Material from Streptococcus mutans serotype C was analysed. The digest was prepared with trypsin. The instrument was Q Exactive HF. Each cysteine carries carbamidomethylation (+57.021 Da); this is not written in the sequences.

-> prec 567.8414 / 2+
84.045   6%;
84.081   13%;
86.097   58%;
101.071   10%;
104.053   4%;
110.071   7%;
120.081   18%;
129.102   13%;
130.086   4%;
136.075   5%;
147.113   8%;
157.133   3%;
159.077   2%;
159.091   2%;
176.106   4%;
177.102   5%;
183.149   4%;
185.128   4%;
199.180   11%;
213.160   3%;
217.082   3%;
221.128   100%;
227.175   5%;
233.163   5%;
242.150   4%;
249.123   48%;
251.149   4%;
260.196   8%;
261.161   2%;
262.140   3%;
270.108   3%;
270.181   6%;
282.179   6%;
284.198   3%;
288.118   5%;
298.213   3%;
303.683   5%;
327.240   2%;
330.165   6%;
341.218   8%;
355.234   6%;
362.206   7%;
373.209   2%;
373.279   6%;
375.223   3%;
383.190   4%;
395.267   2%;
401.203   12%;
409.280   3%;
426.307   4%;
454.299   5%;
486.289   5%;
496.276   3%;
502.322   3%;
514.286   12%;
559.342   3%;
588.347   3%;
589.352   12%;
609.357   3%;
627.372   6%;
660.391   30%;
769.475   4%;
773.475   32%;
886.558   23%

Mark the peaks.
147.113  y1
260.196  y2
373.279  y3
502.322  y4
589.352  y5
660.391  y6
773.475  y7
886.558  y8
249.123  b2
362.206  b3
129.102  y1-H2O
130.086  y1-NH3
221.128  a2
157.133  int(IA-CO)
159.077  int(AS)
185.128  int(IA)
199.180  int(II-CO)
217.082  int(SE)
227.175  int(II)
233.163  int(FI-CO)
261.161  int(FI)
270.108  int(ASE-H2O)
288.118  int(ASE)
298.213  int(IIA)
330.165  int(SEL)
401.203  int(IASE)
84.045  imm(E-H2O)
84.081  imm(K-NH3)
86.097  imm(L/I)
120.081  imm(F)

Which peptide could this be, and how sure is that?
TFIIASELLK (0.99)
Likely interfering peptide: KLAQFLQTPIAIIDK [z=3] - y2 262.140, y3 375.223, y5 559.342, b5 588.347, y7 769.475